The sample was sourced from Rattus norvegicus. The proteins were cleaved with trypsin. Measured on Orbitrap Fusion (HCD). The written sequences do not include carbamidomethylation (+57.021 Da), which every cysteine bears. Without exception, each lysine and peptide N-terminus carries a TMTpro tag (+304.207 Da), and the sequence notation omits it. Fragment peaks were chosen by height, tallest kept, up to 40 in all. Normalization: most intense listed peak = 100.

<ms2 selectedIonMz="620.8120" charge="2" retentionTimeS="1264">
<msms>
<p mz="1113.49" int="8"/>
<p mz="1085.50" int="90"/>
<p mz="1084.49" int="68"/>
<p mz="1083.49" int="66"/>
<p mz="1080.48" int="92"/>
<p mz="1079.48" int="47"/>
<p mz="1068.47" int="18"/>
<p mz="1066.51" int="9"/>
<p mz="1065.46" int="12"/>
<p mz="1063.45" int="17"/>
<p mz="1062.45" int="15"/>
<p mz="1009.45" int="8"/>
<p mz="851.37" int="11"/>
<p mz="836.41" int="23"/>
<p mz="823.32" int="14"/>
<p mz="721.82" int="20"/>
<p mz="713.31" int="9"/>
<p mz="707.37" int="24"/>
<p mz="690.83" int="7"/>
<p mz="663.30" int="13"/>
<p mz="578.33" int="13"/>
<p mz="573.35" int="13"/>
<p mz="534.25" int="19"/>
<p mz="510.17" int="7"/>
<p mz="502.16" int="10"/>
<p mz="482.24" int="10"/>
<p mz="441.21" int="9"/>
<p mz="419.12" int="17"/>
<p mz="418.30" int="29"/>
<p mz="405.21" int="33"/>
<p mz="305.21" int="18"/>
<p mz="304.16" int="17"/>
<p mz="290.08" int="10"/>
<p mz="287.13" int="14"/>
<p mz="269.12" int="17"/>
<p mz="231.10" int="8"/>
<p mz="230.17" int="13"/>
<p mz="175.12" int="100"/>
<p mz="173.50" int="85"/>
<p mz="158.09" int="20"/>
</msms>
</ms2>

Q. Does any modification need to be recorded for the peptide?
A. Modifications to report: none.

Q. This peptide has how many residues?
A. Peptide length = 7 residues.

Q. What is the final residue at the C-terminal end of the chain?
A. The residue is arginine (R).

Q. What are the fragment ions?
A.
m/z 175.12: y1
m/z 304.16: y2
m/z 405.21: y3
m/z 534.25: y4
m/z 663.30: y5
m/z 823.32: y6
m/z 418.30: b1
m/z 578.33: b2
m/z 707.37: b3
m/z 836.41: b4
m/z 1066.51: b6
m/z 158.09: y1-NH3
m/z 287.13: y2-NH3
m/z 419.12: CEE internal
m/z 305.21: tag ion

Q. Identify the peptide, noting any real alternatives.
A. LCEETER
Chance of being right: 99%

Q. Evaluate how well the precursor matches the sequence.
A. Calculated m/z: 620.8118; error: +0.4 ppm.

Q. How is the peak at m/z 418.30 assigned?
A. Peak m/z 418.30 -> b1: the first residue (L), charge 1+.

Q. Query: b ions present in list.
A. b1, b2, b3, b4 and b6.